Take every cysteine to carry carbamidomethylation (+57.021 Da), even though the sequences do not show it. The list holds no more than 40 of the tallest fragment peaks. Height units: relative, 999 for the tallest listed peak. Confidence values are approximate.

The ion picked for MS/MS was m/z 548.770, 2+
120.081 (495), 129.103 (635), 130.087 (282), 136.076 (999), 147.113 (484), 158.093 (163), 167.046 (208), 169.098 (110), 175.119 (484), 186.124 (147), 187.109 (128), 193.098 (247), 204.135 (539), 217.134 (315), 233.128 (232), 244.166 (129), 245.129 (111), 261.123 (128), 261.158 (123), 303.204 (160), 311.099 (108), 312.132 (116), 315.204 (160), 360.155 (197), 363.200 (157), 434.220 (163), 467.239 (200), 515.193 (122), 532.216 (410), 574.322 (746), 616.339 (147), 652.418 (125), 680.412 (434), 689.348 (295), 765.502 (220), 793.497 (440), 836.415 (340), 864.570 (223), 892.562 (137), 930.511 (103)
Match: YPFDPTQTK
Chance of being right: 0.99
Lower-ranked matches: none found
Mods: none | Calculated mass: 1095.5237 Da | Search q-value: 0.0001 | Protein: Serpin-32 (C0J8I1) | Protein's organism: Bombyx mori | Order not fixed by the main ion series: P5-T8
Peak annotations: imm(F) 120.08, y1-H2O 129.10, y1-NH3 130.09, imm(Y) 136.08, y1 147.11, a2 233.13, b2 261.12, internal-PFD 360.16, y8²⁺ 467.24, y5 574.32, y6 689.35, y7 836.42

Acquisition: The specimen is from Bombyx mori. Conditions of this sample: material: whole animal; time: egg, freshly laid (white); stage: egg. Protein cleavage by trypsin. MS/MS on Orbitrap Exploris 480, fragmentation by HCD.